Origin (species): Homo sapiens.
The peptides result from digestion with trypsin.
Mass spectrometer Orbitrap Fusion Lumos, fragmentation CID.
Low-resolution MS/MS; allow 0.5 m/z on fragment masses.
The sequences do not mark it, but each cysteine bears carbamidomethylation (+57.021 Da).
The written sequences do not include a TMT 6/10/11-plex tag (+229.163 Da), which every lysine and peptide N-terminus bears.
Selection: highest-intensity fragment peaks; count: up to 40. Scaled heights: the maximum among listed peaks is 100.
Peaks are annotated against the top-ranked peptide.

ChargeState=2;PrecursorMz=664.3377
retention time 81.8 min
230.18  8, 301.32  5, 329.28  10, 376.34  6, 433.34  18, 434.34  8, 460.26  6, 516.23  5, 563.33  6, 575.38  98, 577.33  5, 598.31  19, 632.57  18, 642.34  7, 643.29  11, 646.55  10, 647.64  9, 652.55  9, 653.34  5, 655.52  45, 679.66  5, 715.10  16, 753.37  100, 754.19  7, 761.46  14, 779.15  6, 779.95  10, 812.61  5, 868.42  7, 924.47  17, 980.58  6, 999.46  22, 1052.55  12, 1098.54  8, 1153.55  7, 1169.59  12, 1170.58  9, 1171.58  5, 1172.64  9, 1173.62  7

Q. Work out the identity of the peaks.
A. 753.37 y5; 868.42 y6; 999.46 y7; 329.28 b1; 460.26 b2; 575.38 b3; 761.46 b4; 924.47 b5; 1052.55 b6; 1153.55 b7; 301.32 a1; 655.52 prec-H2O^2; 754.19 y5+i

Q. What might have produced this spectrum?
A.
#1 VMDWYQTR [0.99]